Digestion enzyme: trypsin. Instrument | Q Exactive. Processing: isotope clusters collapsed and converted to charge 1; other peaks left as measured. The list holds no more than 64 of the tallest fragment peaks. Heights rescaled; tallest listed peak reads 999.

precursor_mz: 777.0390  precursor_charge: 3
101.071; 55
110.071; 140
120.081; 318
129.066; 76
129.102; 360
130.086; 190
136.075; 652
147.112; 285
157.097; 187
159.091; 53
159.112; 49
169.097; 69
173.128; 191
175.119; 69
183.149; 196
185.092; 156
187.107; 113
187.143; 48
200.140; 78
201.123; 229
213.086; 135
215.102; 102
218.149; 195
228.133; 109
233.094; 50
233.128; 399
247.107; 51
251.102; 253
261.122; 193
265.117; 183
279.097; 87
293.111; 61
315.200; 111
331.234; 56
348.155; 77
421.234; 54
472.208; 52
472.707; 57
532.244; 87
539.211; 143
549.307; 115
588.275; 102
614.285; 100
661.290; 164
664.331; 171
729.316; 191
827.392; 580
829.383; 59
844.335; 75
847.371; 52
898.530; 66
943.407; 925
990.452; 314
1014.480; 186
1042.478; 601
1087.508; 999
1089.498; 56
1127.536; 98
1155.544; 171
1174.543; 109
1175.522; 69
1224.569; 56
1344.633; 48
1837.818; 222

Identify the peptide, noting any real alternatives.
1. VDDGVREGDVISPYYDSMIAK (99%)

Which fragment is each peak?
1087.508 → y9
943.407 → b9
136.075 → imm. Y
1042.478 → b10
827.392 → y7
233.128 → internal PY-CO
129.102 → y1-H2O
990.452 → y8
147.112 → y1
251.102 → internal YD-CO
201.123 → y2-NH3
218.149 → y2
261.122 → internal PY
130.086 → y1-NH3
157.097 → internal GV
1014.480 → a10
664.331 → y6
185.092 → internal SP
539.211 → internal PYYD
549.307 → y5
187.107 → a2
1174.543 → y10
215.102 → b2
279.097 → internal YD
200.140 → y2-H2O
348.155 → internal SPY
472.707 → b9^2 iso1
331.234 → y3
1224.569 → b12-H2O
472.208 → b9^2

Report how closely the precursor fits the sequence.
The expected m/z is 777.0387, making the error +0.3 ppm.

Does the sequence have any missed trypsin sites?
missed=1; after R6.